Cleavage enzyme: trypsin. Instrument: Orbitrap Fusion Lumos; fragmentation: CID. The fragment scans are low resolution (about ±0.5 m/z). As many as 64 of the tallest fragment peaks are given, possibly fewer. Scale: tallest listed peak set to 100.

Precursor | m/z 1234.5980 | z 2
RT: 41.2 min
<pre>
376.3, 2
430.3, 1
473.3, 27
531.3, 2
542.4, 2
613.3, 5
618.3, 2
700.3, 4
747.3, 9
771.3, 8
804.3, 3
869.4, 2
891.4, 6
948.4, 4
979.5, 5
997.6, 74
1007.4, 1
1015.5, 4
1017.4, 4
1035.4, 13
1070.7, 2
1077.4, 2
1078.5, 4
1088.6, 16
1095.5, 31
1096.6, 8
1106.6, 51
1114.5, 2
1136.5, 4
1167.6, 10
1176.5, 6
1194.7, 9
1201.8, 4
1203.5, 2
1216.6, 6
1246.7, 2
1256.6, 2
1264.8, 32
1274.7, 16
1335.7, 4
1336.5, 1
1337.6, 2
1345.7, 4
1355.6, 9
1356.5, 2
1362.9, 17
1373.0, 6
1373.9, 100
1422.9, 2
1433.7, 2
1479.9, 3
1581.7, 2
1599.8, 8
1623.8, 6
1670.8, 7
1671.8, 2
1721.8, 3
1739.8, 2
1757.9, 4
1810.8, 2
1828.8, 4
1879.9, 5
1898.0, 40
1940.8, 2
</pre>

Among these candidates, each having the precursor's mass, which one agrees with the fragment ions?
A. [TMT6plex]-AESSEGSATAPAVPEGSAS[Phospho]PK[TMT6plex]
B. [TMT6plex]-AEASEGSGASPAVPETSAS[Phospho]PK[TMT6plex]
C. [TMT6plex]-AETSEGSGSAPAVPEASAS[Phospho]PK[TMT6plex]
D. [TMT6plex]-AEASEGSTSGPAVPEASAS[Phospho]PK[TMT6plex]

Answer: C, [TMT6plex]-AETSEGSGSAPAVPEASAS[Phospho]PK[TMT6plex].

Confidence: 0.99
Labelled peaks:
y1 376.3
y2 473.3
y6 869.4
y8 1095.5
y9 1194.7
y11 1362.9
y16 1721.8
b2 430.3
b3 531.3
b5 747.3
b6 804.3
b7 891.4
b8 948.4
b9 1035.4
b10 1106.6
b11 1203.5
b12 1274.7
b13 1373.9
b15 1599.8
b16 1670.8
b17 1757.9
b18 1828.8
y3-98 542.4
y4-98 613.3
y5-98 700.3
y6-98 771.3
y8-98 997.6
y9-18 1176.5
y10-98 1167.6
y11-98 1264.8
y12-98 1335.7
y13-98 1422.9
y14-98 1479.9
y16-98 1623.8
b9-18 1017.4
b10-18 1088.6
b12-18 1256.6
b13-18 1355.6
b15-18 1581.7
b17-18 1739.8
b18-18 1810.8
b19-98 1898.0
a12 1246.7
y12-98+i 1336.5
b13-18+i 1356.5
b16+i 1671.8